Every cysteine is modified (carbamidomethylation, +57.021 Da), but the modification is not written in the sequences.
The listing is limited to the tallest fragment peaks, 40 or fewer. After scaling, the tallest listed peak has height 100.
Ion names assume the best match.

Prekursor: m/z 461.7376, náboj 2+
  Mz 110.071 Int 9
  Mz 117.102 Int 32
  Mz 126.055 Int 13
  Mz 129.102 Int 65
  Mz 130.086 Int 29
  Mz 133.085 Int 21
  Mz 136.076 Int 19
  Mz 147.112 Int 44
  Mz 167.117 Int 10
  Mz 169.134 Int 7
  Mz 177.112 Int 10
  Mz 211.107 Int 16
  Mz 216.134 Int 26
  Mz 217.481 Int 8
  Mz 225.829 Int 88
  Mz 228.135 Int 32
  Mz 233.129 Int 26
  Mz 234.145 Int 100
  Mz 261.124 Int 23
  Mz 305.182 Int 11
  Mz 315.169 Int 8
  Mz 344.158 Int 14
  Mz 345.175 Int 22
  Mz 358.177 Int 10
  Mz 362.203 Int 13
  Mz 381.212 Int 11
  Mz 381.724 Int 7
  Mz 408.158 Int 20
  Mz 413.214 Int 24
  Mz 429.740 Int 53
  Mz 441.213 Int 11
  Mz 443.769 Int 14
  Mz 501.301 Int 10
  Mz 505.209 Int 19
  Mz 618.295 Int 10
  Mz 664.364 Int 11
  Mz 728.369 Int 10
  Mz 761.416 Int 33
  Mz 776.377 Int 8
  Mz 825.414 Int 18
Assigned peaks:
234.145,y2
129.102,y1-H2O
429.740,prec-CH4SO++
147.112,y1
761.416,y7-CH4SO
130.086,y1-NH3
216.134,y2-H2O
413.214,y7++
408.158,internal PYM[Oxidation]
136.076,imm Y
505.209,b4
825.414,y7
664.364,y6-CH4SO
305.182,y3
381.212,y7-CH4SO++
441.213,b4-CH4SO
618.295,b5
358.177,b3
167.117,a2
728.369,y6
501.301,y5-CH4SO
776.377,b7
Sequence: PPYM[Oxidation]IASK
Conf.: confident
Not ruled out: none
Mods: oxidation on M4
Chemical formula: C42H67N9O12S
Matched intensity: 60%
Cleavages seen: 7 of 7
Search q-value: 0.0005
Order not shown by the fragments: none

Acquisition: Organism(s): Homo sapiens. Conditions of this sample: strain: Expi293F; material: purified recombinant PBAF complex bound to acetylated nucleosome; treatment: DSS cross-linking with ADP-BeF3. Protein digestion was performed with trypsin. Instrument: Q Exactive; fragmentation: HCD.